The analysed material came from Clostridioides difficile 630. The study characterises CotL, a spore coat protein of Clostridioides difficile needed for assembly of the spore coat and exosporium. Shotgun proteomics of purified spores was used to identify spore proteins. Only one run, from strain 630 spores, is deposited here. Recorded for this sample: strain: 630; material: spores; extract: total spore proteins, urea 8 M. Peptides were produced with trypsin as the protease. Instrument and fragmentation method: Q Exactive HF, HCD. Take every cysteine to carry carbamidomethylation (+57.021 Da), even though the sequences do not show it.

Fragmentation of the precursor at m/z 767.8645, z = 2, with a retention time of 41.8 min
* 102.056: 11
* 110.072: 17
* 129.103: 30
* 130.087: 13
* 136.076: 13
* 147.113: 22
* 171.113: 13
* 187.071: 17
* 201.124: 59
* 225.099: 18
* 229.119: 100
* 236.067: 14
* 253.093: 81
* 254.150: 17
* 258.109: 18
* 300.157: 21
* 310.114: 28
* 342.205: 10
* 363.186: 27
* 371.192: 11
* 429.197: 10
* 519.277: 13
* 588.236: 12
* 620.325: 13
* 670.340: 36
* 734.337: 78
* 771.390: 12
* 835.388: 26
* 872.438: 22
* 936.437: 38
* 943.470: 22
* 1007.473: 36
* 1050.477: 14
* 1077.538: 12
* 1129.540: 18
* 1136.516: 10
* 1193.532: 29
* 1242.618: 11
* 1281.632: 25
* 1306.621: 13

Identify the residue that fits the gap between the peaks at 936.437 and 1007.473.
Gap 71.036: alanine (A), residue mass 71.037.

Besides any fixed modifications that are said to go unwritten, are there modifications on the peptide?
Yes. On the peptide: oxidation on M11.

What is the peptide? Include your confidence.
VELGEATTPEM(+15.99)VDK
Match probability: 0.90
Alternative assignments: n/a

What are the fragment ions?
  102.056 immonium E
  129.103 y1-18
  130.087 y1-17
  147.113 y1
  171.113 internal LG
  187.071 internal GE
  201.124 a2
  229.119 b2
  258.109 internal GEA
  300.157 internal ELG
  342.205 b3
  371.192 internal LGEA
  429.197 internal ELGE
  588.236 internal PEM(+15.99)VD
  670.340 y6-64
  734.337 y6
  771.390 y7-64
  835.388 y7
  872.438 y8-64
  936.437 y8
  943.470 y9-64
  1007.473 y9
  1129.540 y11-64
  1136.516 y10
  1193.532 y11
  1242.618 y12-64
  1306.621 y12

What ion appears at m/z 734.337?
Ion: y6. m/z: 734.337. Corresponds to the last 6 residues (PEMVDK), charge 1+.

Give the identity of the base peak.
The annotation at m/z 229.119 is b2, which stands for the first 2 residues (VE), charge 1+.

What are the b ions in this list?
b2 and b3.